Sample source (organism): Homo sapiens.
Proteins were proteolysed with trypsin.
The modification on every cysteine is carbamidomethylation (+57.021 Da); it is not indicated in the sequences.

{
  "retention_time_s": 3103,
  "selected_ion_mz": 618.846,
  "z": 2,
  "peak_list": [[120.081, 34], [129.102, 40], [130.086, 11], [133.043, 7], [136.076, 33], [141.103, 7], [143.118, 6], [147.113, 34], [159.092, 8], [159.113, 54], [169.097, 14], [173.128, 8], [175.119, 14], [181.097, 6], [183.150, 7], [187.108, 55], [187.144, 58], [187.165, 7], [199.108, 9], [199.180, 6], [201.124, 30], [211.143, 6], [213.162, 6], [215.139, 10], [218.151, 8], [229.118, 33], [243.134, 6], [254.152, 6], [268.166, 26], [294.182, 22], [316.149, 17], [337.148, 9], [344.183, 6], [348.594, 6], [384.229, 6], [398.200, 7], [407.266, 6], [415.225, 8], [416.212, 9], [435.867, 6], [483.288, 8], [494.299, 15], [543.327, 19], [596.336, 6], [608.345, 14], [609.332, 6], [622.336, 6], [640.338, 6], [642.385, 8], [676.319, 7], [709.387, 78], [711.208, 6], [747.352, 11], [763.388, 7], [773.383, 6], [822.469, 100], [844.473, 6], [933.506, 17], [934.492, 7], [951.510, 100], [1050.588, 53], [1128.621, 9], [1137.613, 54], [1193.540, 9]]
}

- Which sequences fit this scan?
  VSVELTNSLFK
Match confidence: 99%
Alternative assignments: none

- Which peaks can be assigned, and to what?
  120.081 immonium F; 129.102 y1-H2O; 130.086 y1-NH3; 147.113 y1; 159.113 a2; 169.097 b2-H2O; 173.128 int. SL-CO; 187.108 b2; 187.144 int. LT-CO; 201.124 int. SL; 215.139 int. LT; 229.118 int. VE; 243.134 int. EL; 268.166 b3-H2O; 294.182 y2; 316.149 int. SVE; 344.183 int. ELT; 407.266 y3; 415.225 b4; 416.212 int. LTNS; 494.299 y4; 608.345 y5; 709.387 y6; 822.469 y7; 933.506 y8-H2O; 934.492 y8-NH3; 951.510 y8; 1050.588 y9; 1137.613 y10

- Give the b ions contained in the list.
  b2 and b4.

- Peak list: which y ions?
  y1, y2, y3, y4, y5, y6, y7, y8, y9 and y10.

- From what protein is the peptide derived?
  Junction plakoglobin (JUP, P14923), residues 664 to 674.

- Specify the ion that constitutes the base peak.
  Ion: y7. m/z: 822.469. Corresponds to the last 7 residues (LTNSLFK), charge 1+.